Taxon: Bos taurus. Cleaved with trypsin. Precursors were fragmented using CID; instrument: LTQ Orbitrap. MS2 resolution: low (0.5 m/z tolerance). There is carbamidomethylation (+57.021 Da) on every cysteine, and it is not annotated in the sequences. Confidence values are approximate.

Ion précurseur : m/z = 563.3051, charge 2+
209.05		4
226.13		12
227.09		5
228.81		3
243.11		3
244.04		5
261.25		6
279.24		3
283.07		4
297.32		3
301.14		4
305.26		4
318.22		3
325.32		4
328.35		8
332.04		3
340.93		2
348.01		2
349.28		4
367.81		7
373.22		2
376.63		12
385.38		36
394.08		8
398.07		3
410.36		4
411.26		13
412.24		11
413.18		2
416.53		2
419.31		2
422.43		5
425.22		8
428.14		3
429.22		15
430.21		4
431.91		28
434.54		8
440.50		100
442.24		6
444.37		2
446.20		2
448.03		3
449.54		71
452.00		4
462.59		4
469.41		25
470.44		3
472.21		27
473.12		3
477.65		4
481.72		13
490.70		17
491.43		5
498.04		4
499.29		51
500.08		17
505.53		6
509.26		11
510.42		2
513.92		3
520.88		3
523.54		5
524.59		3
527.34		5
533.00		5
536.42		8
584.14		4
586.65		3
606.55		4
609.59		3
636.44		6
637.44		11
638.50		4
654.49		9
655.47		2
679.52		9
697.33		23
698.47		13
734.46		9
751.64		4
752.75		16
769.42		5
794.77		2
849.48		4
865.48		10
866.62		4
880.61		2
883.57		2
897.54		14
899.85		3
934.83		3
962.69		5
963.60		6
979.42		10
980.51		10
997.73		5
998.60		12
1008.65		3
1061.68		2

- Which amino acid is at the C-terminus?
  K = lysine.

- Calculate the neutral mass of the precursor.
  The expression (m/z − 1.00728) × 2 evaluates to 1124.596 Da.

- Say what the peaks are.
  243.11  y2-H2O
261.25  y2
411.26  y4-H2O
429.22  y4
430.21  y4 isotope
440.50  y8-H2O++
449.54  y8++
472.21  b4
473.12  b4 isotope
637.44  y6-NH3
638.50  y6-NH3 isotope
654.49  y6
655.47  y6 isotope
697.33  b6
698.47  b6 isotope
865.48  b8
866.62  b8 isotope
897.54  y8
979.42  b9

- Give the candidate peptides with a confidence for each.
  * (ac)-ADSRPKPANK | very strong, 99%

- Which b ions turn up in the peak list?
  b4, b6, b8 and b9.

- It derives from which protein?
  Tubulin polymerization-promoting protein (TPPP, Q27957), residues 2 to 11.